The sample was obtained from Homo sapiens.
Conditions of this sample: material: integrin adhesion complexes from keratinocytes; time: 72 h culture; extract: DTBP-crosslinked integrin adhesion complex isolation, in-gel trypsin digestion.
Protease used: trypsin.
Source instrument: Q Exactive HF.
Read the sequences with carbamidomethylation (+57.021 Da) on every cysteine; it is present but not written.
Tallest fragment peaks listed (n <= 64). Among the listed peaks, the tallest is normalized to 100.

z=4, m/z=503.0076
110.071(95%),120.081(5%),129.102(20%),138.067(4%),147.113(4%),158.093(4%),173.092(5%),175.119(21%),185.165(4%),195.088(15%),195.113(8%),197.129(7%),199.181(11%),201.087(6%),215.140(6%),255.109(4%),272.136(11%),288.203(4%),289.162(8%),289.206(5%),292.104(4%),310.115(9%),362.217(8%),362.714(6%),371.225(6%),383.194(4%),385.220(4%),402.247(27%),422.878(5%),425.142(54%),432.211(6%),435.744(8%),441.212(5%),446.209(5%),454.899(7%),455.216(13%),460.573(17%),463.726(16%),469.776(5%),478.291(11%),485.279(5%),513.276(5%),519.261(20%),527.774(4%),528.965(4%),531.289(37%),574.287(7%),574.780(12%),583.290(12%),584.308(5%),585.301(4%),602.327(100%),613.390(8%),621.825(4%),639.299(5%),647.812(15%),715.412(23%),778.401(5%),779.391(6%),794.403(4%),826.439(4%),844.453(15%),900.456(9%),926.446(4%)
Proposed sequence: HGDDLRNTKQEIAEINR (confident)
Elemental formula: C82H137N29O30
Error: -3.6 ppm
Matched intensity: 69%
Backbone bonds with an ion: 12 of 16
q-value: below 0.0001
What each peak is:
imm. H	110.071
y1-17	158.093
internal-AE-28	173.092
y1	175.119
b2	195.088
internal-AE	201.087
y2-17	272.136
y2	289.162
b3-18	292.104
b3	310.115
y3-17	385.220
y3	402.247
b4	425.142
b11^3	432.211
b8-18^2	446.209
b8^2	455.216
y4-18	513.276
b9^2	519.261
y13^3	528.965
y4	531.289
b10-17^2	574.780
b10^2	583.290
y5-17	585.301
y5	602.327
b11-17^2	639.299
b11^2	647.812
y6	715.412
y7-18	826.439
y7	844.453